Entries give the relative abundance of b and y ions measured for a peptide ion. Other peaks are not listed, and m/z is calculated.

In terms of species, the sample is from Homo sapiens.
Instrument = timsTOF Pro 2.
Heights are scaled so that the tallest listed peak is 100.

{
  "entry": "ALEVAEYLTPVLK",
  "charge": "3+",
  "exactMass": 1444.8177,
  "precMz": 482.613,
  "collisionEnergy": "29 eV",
  "masses": [456.318, 557.366, 670.450, 776.383, 833.513],
  "heights": [97.58, 72.81, 39.20, 100.00, 70.39],
  "ion": ["y(4)+", "y(5)+", "y(6)+", "b(7)+", "y(7)+"]
}

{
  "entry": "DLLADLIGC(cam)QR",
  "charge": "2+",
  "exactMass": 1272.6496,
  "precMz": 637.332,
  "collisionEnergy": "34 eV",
  "masses": [229.118, 342.202, 413.239, 463.208, 520.230, 528.266, 633.314, 641.350, 746.398, 861.425, 932.462, 1045.546],
  "heights": [37.08, 47.61, 31.08, 45.87, 100.00, 26.32, 53.91, 54.64, 24.32, 56.88, 29.57, 28.08],
  "ion": ["b(2)+", "b(3)+", "b(4)+", "y(3)+", "y(4)+", "b(5)+", "y(5)+", "b(6)+", "y(6)+", "y(7)+", "y(8)+", "y(9)+"]
}

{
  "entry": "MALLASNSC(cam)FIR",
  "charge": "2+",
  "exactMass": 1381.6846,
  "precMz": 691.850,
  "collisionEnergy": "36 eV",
  "masses": [203.085, 316.169, 500.290, 595.302, 682.334, 701.365, 796.377, 883.409, 954.446, 1067.530, 1180.614, 1251.651],
  "heights": [63.18, 55.57, 35.55, 53.96, 32.69, 30.47, 29.83, 100.00, 91.11, 28.25, 18.41, 20.63],
  "ion": ["b(2)+", "b(3)+", "b(5)+", "y(4)+", "y(5)+", "b(7)+", "y(6)+", "y(7)+", "y(8)+", "y(9)+", "y(10)+", "y(11)+"]
}

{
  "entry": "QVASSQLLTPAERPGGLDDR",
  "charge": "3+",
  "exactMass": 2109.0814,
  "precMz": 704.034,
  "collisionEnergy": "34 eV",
  "masses": [228.134, 299.171, 386.203, 473.235, 591.797, 601.294, 632.300, 642.321, 698.863, 714.378, 729.353, 755.405, 819.434, 827.462, 862.950, 906.466, 928.510, 941.984, 991.519, 1085.533],
  "heights": [18.88, 45.46, 46.85, 37.77, 85.30, 62.26, 62.26, 77.64, 100.00, 31.81, 33.57, 69.24, 80.76, 29.37, 50.00, 69.92, 54.20, 43.02, 38.11, 19.58],
  "ion": ["b(2)+", "b(3)+", "b(4)+", "b(5)+", "y(11)++", "b(6)+", "y(6)+", "y(12)++", "y(13)++", "b(7)+", "y(7)+", "y(14)++", "y(15)++", "b(8)+", "y(16)++", "y(17)++", "b(9)+", "y(18)++", "y(19)++", "y(10)+"]
}